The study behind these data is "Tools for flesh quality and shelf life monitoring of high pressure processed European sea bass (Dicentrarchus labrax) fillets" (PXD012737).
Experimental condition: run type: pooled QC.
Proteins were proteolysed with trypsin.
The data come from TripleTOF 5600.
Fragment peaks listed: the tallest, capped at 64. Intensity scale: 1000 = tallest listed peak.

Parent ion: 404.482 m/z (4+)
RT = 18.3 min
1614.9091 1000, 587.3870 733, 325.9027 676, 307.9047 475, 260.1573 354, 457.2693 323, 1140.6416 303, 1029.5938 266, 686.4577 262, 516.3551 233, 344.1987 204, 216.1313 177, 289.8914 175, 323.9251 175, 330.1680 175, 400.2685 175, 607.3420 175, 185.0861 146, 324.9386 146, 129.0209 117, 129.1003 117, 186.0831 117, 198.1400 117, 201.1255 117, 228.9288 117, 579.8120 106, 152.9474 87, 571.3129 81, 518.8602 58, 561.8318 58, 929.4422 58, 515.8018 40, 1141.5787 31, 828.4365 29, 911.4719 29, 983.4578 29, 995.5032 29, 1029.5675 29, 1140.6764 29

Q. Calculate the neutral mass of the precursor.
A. 1613.899 Da = 4 × (m/z − 1.00728).

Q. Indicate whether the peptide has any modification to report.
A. No reportable modification.

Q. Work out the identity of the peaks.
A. 516.3551 -> y4; 587.3870 -> y5 +A; 686.4577 -> y6 +V; 400.2685 -> y7^2+ +L; 1029.5938 -> y9 +DD; 579.8120 -> y10^2+ +E; 216.1313 -> b2 +SK; 344.1987 -> b3 +Q; 457.2693 -> b4 +L; 929.4422 -> b8; 129.1003 -> y1-H2O; 1140.6416 -> y10-H2O; 571.3129 -> y10-NH3^2+

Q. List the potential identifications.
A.
* SKQLEDDLVALQKK	very strong, 99%

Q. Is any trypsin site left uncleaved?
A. Yes: after K2 and K13 (2 in all).

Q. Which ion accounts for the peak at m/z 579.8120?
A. Ion y10^2+ is the peak at m/z 579.8120: the last 10 residues (EDDLVALQKK), charge 2+.

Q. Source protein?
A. Tropomyosin 1 (tpm1, A0A8P4GKT1), residues 36 to 49; the same sequence is also encoded elsewhere (other genes: 1).